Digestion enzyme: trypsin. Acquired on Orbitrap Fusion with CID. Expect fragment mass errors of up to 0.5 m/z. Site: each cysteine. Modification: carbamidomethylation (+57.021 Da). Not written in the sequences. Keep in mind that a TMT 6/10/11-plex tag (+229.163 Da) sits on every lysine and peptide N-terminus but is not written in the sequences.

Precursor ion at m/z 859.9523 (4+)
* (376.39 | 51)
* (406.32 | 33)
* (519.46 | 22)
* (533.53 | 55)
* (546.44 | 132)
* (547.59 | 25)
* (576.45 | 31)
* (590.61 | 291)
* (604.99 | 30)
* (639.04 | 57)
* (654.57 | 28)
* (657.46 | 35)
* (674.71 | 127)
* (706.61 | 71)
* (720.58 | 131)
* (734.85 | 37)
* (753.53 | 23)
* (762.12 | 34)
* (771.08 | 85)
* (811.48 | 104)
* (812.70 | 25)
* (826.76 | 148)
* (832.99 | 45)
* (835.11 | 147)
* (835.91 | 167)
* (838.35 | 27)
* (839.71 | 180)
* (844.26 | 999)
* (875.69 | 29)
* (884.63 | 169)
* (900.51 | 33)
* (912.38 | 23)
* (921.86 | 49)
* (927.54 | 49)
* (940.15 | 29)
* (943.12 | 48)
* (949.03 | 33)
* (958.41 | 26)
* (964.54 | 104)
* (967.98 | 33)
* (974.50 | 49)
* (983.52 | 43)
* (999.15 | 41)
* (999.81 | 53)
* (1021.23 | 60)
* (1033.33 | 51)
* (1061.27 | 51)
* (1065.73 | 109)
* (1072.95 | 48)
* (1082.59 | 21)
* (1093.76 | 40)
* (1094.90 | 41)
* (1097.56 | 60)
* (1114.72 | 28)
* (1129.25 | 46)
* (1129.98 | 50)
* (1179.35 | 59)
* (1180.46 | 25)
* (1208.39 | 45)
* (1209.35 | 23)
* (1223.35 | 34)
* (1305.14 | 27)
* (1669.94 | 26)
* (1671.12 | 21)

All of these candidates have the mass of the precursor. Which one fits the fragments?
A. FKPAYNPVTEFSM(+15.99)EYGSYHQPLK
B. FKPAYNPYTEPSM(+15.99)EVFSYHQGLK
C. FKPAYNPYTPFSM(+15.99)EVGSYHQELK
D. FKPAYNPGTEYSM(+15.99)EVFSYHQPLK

Option B.

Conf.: 0.99
Fragment matches:
m/z 376.39: y1
m/z 546.44: y3
m/z 674.71: y4
m/z 811.48: y5
m/z 406.32: y5²⁺
m/z 974.50: y6
m/z 604.99: y8²⁺
m/z 654.57: y9²⁺
m/z 949.03: y14²⁺
m/z 999.81: y15²⁺
m/z 533.53: b5²⁺
m/z 590.61: b6²⁺
m/z 639.04: b7²⁺
m/z 720.58: b8²⁺
m/z 771.08: b9²⁺
m/z 1669.94: b10
m/z 927.54: b12²⁺
m/z 964.54: b20³⁺
m/z 657.46: y4-NH3
m/z 706.61: a2
m/z 826.76: b10-H2O²⁺ or y12-H2O²⁺
m/z 835.91: y12²⁺ or b10²⁺
m/z 884.63: y13²⁺ or b4-H2O
m/z 1065.73: b5 or b14²⁺
m/z 547.59: y3 isotope
m/z 1671.12: b10 isotope